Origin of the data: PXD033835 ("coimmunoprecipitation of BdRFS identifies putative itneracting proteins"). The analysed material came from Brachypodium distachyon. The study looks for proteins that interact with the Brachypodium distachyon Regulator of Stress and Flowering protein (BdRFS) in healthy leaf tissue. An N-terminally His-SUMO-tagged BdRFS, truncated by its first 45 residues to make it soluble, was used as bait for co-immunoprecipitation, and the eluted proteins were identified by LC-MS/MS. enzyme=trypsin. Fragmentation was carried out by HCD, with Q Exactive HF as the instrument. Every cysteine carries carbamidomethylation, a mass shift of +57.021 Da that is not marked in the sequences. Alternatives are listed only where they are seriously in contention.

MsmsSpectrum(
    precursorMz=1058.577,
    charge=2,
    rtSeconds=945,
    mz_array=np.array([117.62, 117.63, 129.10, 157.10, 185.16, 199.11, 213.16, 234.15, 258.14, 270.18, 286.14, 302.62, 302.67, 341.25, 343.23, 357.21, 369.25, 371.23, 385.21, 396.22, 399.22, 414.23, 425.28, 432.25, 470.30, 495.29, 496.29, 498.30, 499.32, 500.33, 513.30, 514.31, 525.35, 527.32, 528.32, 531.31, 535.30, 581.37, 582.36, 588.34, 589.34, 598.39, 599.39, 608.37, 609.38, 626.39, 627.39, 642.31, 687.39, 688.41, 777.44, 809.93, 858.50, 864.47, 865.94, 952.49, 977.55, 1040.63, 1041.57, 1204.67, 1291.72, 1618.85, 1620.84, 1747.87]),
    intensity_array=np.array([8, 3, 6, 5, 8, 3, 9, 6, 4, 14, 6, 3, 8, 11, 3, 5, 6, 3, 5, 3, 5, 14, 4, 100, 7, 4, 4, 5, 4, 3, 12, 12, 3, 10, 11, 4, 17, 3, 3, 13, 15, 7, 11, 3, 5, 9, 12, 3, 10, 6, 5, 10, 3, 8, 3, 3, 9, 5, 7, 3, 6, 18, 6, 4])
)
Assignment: VIGVEPTESNILSGGKPGPHK
Reliability: near certain, 99%
Modified residues: none
Chemical formula: C93H154N26O30
Intensity explained: 32%
Order not shown by the fragments: V1-I2, P6-E8, N10-I11, G14-K16, P17-K21
Peak annotations:
129.10 y1-H2O
185.16 a2
213.16 b2
258.14 int. LSG
270.18 b3
286.14 int. GVE
341.25 a4
369.25 b4
371.23 int. ILSG
399.22 int. IGVE
470.30 a5
498.30 b5
535.30 y5
642.31 int. PTESNI
777.44 y8
809.93 y16²⁺
864.47 y9
865.94 y17-NH3²⁺
952.49 y19²⁺
977.55 y10
1204.67 y12
1291.72 y13
1618.85 y16